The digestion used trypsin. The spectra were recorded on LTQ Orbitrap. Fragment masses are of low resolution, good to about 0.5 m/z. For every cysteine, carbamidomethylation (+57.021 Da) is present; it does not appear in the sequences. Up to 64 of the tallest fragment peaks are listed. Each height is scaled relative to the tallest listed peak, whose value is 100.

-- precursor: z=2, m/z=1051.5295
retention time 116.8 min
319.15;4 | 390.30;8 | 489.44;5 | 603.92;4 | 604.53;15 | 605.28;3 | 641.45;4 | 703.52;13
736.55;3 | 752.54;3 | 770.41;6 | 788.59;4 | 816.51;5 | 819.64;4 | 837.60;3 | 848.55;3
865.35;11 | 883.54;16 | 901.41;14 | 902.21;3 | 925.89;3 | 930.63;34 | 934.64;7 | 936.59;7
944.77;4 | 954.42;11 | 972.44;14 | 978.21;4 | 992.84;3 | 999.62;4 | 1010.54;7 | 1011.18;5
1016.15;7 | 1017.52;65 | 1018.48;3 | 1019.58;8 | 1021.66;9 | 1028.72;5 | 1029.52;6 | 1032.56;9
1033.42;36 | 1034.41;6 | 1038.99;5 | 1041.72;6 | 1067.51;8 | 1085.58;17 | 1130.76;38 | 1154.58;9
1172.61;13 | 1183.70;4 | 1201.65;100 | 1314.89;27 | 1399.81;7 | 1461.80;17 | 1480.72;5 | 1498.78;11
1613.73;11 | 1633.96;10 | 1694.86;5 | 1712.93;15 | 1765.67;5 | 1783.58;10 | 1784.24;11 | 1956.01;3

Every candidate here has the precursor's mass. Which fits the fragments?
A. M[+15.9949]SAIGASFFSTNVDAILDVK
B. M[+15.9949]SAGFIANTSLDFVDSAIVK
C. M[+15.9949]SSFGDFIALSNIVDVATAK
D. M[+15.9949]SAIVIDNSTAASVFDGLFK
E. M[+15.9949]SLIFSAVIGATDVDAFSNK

C
Totals of matched b and y ions: 3 for A, 3 for B, 27 for C, 4 for D and 5 for E.

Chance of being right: 0.99
Marked peaks: {"y3": 319.15, "y4": 390.30, "y5": 489.44, "y6": 604.53, "b6": 641.45, "y7": 703.52, "b7-H2O": 770.41, "y8": 816.51, "b8-H2O": 883.54, "b8": 901.41, "b8 M+1": 902.21, "y9": 930.63, "y18++": 934.64, "b9-H2O": 954.42, "b9": 972.44, "y19++": 978.21, "y10-H2O": 999.62, "y10": 1017.52, "y10 M+1": 1018.48, "b10-H2O": 1067.51, "b10": 1085.58, "y11": 1130.76, "b11-H2O": 1154.58, "b11": 1172.61, "y12-H2O": 1183.70, "y12": 1201.65, "y13": 1314.89, "b13": 1399.81, "y14": 1461.80, "b14-H2O": 1480.72, "b14": 1498.78, "b15": 1613.73, "y16": 1633.96, "b16-H2O": 1694.86, "b16": 1712.93, "b19": 1956.01}